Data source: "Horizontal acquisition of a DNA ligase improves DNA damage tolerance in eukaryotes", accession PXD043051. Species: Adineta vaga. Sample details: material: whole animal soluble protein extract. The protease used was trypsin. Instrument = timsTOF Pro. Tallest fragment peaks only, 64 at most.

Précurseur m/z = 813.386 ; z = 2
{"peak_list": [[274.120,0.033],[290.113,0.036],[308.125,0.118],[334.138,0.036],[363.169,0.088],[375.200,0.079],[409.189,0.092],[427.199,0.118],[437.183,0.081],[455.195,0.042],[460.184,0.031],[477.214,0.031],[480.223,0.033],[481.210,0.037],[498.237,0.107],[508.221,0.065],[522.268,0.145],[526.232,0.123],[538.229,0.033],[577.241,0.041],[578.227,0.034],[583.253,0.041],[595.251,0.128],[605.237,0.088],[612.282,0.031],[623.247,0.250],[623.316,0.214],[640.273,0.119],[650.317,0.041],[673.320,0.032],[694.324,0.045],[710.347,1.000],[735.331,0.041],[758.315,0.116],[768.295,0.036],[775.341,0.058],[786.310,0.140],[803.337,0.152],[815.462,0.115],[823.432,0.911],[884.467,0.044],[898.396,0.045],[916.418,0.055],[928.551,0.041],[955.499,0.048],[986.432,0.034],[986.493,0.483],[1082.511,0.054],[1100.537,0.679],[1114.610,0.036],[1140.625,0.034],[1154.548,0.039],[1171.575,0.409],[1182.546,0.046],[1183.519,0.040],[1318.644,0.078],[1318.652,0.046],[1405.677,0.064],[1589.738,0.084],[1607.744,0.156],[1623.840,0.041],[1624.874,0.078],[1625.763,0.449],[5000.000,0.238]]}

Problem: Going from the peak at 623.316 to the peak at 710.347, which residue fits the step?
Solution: The peaks are 87.031 apart, matching serine (S) with residue mass 87.032.

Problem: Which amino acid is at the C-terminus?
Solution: Arginine (R).

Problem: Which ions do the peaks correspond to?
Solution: 290.113 (b3-H2O); 308.125 (b3); 363.169 (int GSFA); 375.200 (y3); 427.199 (a4); 437.183 (b4-H2O); 455.195 (b4); 498.237 (a5); 508.221 (b5-H2O); 522.268 (y4); 526.232 (b5); 612.282 (a6); 623.247 (b6-NH3); 623.316 (y5); 640.273 (b6); 710.347 (y6); 775.341 (a7); 786.310 (b7-NH3); 803.337 (b7); 823.432 (y7); 916.418 (b8); 986.432 (b9-NH3); 986.493 (y8); 1100.537 (y9); 1154.548 (y10-NH3); 1171.575 (y10); 1318.644 (y11); 1405.677 (y12); 1625.763 (prec)

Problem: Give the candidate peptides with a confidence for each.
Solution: {"YGSFANYLSTFAER": "99%"}